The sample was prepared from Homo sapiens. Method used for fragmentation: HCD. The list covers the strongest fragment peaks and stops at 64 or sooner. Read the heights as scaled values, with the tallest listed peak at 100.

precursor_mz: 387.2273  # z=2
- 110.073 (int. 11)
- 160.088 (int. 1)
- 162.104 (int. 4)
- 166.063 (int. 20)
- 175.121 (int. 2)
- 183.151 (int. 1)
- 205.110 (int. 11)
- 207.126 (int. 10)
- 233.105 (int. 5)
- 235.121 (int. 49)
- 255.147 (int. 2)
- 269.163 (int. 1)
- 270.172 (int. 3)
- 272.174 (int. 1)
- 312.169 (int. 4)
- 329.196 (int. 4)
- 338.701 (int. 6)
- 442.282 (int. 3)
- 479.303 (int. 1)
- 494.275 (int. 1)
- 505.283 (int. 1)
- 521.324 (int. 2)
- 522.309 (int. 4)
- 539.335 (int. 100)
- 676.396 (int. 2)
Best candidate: PHPLGPR (almost certain, 99%)
Monoisotopic mass: 772.4344 Da | Error: +7.3 ppm | Matched intensity: 80% | Measured neutral mass: 772.440 Da | Residues the ladder does not order: none
Labelled peaks:
Imm-H 110.073
y1 175.121
a2 207.126
b2 235.121
y2-NH3 255.147
y5^2 270.172
y2 272.174
y3-NH3 312.169
y3 329.196
y6^2 338.701
y4 442.282
y5-NH3 522.309
y5 539.335
y6 676.396